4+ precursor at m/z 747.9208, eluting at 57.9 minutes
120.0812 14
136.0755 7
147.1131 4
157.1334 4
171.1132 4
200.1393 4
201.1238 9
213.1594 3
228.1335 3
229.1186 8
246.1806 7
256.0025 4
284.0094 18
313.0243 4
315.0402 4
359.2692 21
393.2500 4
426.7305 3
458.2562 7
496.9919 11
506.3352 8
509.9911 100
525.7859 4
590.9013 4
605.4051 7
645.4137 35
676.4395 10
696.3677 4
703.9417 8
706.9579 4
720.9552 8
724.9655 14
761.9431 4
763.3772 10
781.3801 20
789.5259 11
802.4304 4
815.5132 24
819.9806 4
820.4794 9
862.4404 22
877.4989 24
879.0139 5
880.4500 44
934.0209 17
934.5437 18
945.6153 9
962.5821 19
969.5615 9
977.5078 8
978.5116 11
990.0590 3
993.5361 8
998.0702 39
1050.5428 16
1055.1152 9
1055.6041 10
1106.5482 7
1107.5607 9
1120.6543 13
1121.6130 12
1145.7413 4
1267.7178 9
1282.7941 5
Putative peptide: NLSHLDTVLGALDVQEHSLGVLAVLFVK at M+1 (good, 90%)
Chemical formula: C136H223N35O40; Backbone bonds with an ion: 18 of 27; From protein: COP9 signalosome complex subunit 3 (COPS3, Q9UNS2); Protein positions: 38-65; Observed mass: 2987.654 Da (M+1 peak)
Peak annotations: 120.0812 is immonium F, 147.1131 is y1, 171.1132 is internal LG, 200.1393 is a2, 201.1238 is internal LS, 213.1594 is internal VL, 228.1335 is b2, 229.1186 is internal LD, 246.1806 is y2, 393.2500 is y3, 506.3352 is y4, 525.7859 is b10²⁺, 605.4051 is y5, 676.4395 is y6, 761.9431 is y14-NH3²⁺, 763.3772 is b7-H2O, 781.3801 is b7, 789.5259 is y7, 819.9806 is y15²⁺, 820.4794 is y15²⁺+i, 862.4404 is b8-H2O, 877.4989 is y16²⁺, 880.4500 is b8, 945.6153 is y9, 969.5615 is y18²⁺, 993.5361 is b9, 998.0702 is y19²⁺, 1050.5428 is b10, 1121.6130 is b11, 1145.7413 is y11, 1282.7941 is y12

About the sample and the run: The sample was taken from Homo sapiens. The proteins were cleaved with trypsin. Fragmentation mode: HCD.